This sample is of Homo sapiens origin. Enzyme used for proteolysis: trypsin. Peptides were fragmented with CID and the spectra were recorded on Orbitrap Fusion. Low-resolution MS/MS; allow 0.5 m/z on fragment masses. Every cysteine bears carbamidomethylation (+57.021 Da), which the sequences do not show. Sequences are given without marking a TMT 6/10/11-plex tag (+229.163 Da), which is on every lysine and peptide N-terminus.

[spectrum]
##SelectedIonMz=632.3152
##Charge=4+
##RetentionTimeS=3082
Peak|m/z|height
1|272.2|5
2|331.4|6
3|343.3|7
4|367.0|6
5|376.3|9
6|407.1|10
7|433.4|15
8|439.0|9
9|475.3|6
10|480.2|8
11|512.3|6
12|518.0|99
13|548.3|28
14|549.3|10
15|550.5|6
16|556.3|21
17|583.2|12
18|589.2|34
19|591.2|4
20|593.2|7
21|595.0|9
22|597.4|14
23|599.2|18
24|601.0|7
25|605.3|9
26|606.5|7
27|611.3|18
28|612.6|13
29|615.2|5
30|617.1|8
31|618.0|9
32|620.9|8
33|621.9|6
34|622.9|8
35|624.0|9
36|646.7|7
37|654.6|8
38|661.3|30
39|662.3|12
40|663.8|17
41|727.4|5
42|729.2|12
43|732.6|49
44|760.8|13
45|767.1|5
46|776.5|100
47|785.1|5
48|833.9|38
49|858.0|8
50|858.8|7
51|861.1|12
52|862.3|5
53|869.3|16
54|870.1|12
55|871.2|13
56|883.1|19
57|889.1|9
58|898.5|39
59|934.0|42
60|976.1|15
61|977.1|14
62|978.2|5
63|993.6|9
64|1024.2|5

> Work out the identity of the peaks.
ion	m/z
y3	343.3
y4	480.2
y11^2+	663.8
y12^2+	727.4
y13^3+	518.0
y16^3+	622.9
b3	548.3
b4	661.3
b5	732.6
b13^2+	858.0
b16^2+	1024.2
y5-17	591.2
y15^3+ or y10^2+	599.2
b3 13C	549.3
b4 13C	662.3

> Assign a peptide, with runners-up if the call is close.
  SCALAEDPQELRDGFQHPAR (prob. 0.99)

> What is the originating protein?
Cell division cycle and apoptosis regulator protein 1 (CCAR1, Q8IX12), residues 464 to 483.